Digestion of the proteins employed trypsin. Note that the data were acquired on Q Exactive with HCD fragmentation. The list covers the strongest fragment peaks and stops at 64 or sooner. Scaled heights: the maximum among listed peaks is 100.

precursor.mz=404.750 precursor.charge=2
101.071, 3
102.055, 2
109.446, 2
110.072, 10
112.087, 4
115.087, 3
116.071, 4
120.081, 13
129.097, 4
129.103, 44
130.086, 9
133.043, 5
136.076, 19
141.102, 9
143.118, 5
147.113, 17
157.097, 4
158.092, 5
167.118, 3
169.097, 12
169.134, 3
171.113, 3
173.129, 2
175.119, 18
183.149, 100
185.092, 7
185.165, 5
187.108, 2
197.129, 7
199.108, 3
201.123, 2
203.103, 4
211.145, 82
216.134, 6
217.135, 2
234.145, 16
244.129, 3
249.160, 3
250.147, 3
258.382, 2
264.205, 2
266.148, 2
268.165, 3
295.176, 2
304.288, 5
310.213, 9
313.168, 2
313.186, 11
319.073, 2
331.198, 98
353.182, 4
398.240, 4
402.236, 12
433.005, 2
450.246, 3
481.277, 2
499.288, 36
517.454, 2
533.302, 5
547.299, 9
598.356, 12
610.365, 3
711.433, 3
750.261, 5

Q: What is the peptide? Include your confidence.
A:
1) PLVPAPSK, 99%

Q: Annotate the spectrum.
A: {"a2": 183.149, "y3": 331.198, "b2": 211.145, "y1-18": 129.103, "y5": 499.288, "y1": 147.113, "y2": 234.145, "y6": 598.356, "y4": 402.236, "internal PA": 169.097, "y3-18": 313.186, "y1-17": 130.086, "internal PA-28": 141.102, "b3": 310.213, "internal PS": 185.092, "internal VP": 197.129, "y2-18": 216.134, "internal PS-28": 157.097, "internal PAPS": 353.182, "y5^2": 250.147, "internal VPA": 268.165, "internal VP-28": 169.134, "y7": 711.433, "y5-18": 481.277, "internal PAP": 266.148}

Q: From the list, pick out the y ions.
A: y1, y2, y3, y4, y5, y6 and y7.

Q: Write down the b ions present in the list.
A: b2 and b3.

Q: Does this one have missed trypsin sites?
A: Zero missed sites.

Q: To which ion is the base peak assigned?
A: The ion observed at m/z 183.149 is a2. It represents the first 2 residues (PL), charge 1+, minus CO.